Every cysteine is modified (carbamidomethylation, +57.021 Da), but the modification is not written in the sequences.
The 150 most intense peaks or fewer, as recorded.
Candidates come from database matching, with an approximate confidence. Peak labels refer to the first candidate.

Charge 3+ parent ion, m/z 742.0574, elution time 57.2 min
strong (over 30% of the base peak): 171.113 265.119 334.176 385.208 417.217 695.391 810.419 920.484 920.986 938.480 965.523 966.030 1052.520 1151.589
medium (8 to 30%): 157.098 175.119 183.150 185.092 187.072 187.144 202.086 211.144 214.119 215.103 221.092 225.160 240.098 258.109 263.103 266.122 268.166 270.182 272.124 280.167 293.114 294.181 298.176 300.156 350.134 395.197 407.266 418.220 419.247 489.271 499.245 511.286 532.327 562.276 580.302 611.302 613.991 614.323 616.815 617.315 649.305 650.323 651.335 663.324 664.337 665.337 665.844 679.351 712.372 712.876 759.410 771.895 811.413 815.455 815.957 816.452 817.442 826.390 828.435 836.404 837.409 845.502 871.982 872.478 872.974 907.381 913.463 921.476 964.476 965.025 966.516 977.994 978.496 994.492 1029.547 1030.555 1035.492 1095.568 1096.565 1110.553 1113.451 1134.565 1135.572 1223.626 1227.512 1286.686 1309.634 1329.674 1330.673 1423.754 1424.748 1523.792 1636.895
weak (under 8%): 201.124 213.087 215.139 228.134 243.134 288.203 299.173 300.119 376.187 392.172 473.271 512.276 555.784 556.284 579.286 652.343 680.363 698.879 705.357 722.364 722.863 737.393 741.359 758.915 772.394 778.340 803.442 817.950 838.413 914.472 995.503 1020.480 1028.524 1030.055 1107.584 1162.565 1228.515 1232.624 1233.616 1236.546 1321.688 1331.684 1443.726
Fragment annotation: 417.217 y4 | 611.302 y6 +GH | 1095.568 y12 | 1232.624 y13 +H | 616.815 y13^2 | 1329.674 y14 +P | 665.337 y14^2 | 1443.726 y15 +N | 722.364 y15^2 | 771.895 y16^2 +V | 828.435 y17^2 +L | 920.484 y19^2 +PS | 977.994 y20^2 +D | 171.113 b2 +LG | 270.182 b3 +V | 385.208 b4 +D | 1029.547 b22-17^2 | 418.220 y4 isotope | 617.315 y13^2 isotope | 665.844 y14^2 isotope | 722.863 y15^2 isotope | 772.394 y16^2 isotope | 920.986 y19^2 isotope | 978.496 y20^2 isotope | 1030.055 b22-17^2 isotope | 1030.555 b22-17^2 2nd isotope | 1096.565 y12 isotope | 1330.673 y14 isotope | 1331.684 y14 2nd isotope
Top hit: LGVDPSLVNPHGGAVSIGHPIGM
Certainty: 0.90
Mods: none | Error: +1.5 ppm | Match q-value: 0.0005 | Precursor neutral mass: 2223.150 Da | Termini: one end was not made by the enzyme | Residues whose order the peaks leave open: L1-G2, P5-S6, G12-I17, G18-H19, P20-M23

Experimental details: Digestion of the proteins employed trypsin. For these spectra the fragmentation method was HCD.